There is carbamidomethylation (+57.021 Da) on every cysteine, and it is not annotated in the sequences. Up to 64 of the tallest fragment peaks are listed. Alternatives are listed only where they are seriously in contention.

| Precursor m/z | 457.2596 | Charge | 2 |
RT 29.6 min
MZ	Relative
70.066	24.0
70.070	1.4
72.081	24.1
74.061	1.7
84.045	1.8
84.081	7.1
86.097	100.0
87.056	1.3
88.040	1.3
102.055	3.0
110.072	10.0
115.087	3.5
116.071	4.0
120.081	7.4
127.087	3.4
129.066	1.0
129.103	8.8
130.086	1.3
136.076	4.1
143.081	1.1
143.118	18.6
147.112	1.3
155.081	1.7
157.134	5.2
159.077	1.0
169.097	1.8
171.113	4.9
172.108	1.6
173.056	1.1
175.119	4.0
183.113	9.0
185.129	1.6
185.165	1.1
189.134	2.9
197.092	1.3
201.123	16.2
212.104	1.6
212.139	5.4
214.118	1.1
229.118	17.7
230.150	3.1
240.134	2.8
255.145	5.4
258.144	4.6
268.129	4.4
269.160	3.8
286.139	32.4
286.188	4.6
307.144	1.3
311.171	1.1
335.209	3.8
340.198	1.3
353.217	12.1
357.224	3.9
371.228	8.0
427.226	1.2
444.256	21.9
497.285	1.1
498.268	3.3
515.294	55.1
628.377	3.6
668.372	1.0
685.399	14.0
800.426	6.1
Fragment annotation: 189.134 -> y1; 286.188 -> y2; 357.224 -> y3; 444.256 -> y4; 515.294 -> y5; 628.377 -> y6; 685.399 -> y7; 800.426 -> y8; 229.118 -> b2; 286.139 -> b3; 172.108 -> y1-NH3; 269.160 -> y2-NH3; 340.198 -> y3-NH3; 427.226 -> y4-NH3; 214.118 -> y4-NH3^2; 497.285 -> y5-H2O; 498.268 -> y5-NH3; 668.372 -> y7-NH3; 268.129 -> b3-H2O; 201.123 -> a2; 258.144 -> a3; 143.118 -> int. GI-CO; 157.134 -> int. IA-CO; 159.077 -> int. AS; 169.097 -> int. AP; 171.113 -> int. GI; 173.056 -> int. DG; 185.129 -> int. IA; 70.066 -> imm P; 86.097 -> imm L/I; 88.040 -> imm D
Best match: LDGIASAPR[+14.0157]
Reliability: probable, 90%
Modifications: methylation on R9
Theoretical neutral mass: 912.5029 Da
Intensity explained: 71%
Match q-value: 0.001
From protein: Chaperone protein DnaK (dnaK, G9FI63)
Organism: Phaeocystis antarctica
Order not shown by the fragments: none

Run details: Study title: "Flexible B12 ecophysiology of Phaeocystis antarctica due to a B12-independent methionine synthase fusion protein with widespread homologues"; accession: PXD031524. Source species: Phaeocystis antarctica. Peptides were generated by digestion with trypsin. Instrument | Q Exactive.